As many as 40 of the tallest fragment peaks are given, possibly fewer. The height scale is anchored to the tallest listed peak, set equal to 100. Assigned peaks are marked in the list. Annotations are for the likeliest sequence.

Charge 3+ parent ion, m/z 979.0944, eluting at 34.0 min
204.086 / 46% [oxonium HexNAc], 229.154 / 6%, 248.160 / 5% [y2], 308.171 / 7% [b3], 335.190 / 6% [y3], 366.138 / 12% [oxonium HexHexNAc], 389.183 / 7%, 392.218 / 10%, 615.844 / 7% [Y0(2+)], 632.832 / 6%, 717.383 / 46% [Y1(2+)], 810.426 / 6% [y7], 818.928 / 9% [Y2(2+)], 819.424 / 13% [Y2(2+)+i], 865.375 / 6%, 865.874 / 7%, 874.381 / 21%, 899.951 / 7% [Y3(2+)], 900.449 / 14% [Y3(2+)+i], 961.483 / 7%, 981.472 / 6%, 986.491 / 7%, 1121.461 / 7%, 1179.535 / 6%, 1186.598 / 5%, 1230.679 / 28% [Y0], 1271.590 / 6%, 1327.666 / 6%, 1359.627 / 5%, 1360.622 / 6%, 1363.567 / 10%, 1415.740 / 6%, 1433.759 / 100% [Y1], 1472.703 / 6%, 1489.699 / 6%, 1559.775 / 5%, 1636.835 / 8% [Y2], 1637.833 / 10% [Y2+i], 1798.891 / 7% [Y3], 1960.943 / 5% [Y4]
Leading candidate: LGHIN[Glycan:HexNAc2Hex8]FTISTK picked at isotope +2 - very likely
Molecular formula: C120H197N17O66
Calculated mass: 2932.2582 Da
Bond coverage: 4 of 10
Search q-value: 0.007
Measured neutral mass: 2934.261 Da (M+2 peak)

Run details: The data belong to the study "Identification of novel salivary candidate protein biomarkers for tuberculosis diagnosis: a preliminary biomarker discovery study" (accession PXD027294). Material from Homo sapiens was analysed. Sample details: material: saliva. The digest was prepared with trypsin. The measurements used Q Exactive as the mass spectrometer and HCD for fragmentation.